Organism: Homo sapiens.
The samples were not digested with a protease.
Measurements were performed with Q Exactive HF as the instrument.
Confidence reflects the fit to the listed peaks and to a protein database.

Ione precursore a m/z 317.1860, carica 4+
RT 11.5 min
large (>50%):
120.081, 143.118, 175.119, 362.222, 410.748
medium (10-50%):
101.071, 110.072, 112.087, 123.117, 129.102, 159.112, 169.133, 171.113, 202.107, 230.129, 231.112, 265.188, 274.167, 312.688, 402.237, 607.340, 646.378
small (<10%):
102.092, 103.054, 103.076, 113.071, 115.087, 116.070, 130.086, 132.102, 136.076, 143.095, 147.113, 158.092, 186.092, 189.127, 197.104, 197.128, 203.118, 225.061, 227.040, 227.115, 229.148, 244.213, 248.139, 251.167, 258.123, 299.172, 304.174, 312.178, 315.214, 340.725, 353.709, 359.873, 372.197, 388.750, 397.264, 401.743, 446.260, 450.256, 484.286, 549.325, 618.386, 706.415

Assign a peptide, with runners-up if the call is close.
GLQFPVGRVHR [near certain]

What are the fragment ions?
imm(F) 120.081; y7^2 410.748; a2 143.118; y1 175.119; y6^2 362.222; y5^2 312.688; imm(Q) 101.071; y7^3 274.167; internal PV-CO 169.133; b2 171.113; y5-NH3 607.340; imm(H) 110.072; y7-NH3^2 402.237; imm(R-NH3) 112.087; internal PVGRVH 646.378; b3 299.172; y6-NH3 706.415; y8^2 484.286; y5-NH3^2 304.174; internal PV 197.128; y6-NH3^2 353.709; y1-NH3 158.092; internal GRVH 450.256; y2 312.178

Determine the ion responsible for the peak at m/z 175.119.
The peak at m/z 175.119 is y1: the last residue (R), charge 1+.

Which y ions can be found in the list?
y1, y2, y5, y6, y7 and y8.

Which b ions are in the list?
b2 and b3.